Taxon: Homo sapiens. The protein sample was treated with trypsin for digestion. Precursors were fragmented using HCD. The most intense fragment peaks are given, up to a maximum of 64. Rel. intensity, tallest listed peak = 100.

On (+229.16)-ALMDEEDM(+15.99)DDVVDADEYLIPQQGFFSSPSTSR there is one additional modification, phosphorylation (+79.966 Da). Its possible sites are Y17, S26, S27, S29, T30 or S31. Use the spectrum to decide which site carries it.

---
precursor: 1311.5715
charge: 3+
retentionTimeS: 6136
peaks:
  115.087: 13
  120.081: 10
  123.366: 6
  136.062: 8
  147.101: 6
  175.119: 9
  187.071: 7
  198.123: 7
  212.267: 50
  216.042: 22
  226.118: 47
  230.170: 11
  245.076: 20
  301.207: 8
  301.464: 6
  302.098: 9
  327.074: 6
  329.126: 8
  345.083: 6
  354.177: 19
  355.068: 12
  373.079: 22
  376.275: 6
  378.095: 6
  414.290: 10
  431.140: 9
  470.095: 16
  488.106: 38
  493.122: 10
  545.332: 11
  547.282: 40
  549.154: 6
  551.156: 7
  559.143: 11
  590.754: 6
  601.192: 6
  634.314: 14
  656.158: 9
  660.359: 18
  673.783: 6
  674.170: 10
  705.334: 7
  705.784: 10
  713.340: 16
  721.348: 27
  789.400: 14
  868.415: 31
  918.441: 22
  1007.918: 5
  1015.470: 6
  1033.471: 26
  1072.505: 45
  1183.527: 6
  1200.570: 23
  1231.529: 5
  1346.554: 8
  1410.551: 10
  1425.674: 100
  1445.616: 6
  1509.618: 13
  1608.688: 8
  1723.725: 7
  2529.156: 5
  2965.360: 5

y8 at 868.415, y10 at 1072.505 and y13 at 1425.674 will fit Y17 but will not fit S26. Checked against y8 at 868.415, y10 at 1072.505 and y13 at 1425.674: Y17 fits, no fit for S27. Checked against y5 at 547.282, y10 at 1072.505 and y13 at 1425.674: Y17 fits, no fit for S29. The modification lies on Y17, hence (+229.16)-ALMDEEDM(+15.99)DDVVDADEY(+79.97)LIPQQGFFSSPSTSR.

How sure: 99%
Fragment assignments:
imm. F	120.081
y1	175.119
DA internal	187.071
PQ-CO internal	198.123
imm. Y(ph)	216.042
PQ internal	226.118
whole tag	230.170
DE internal	245.076
b1	301.207
DAD internal	302.098
EY(+79.97)-CO internal	345.083
PQQ internal	354.177
EY(+79.97)-H2O internal	355.068
EY(+79.97) internal	373.079
DM(+15.99)D internal	378.095
b2	414.290
DADE internal	431.140
DEY(+79.97)-H2O internal	470.095
DEY(+79.97) internal	488.106
DM(+15.99)DD internal	493.122
b3	545.332
y5	547.282
ADEY(+79.97) internal	559.143
DEY(+79.97)L internal	601.192
y6	634.314
b4	660.359
PQQGFF internal	705.334
y13(2+)	713.340
y7	721.348
b5	789.400
y8	868.415
b6	918.441
b7	1033.471
y10	1072.505
y11-NH3	1183.527
y11	1200.570
b9-CH4SO	1231.529
b10-CH4SO	1346.554
b10	1410.551
y13	1425.674
b11	1509.618
b12	1608.688
b13	1723.725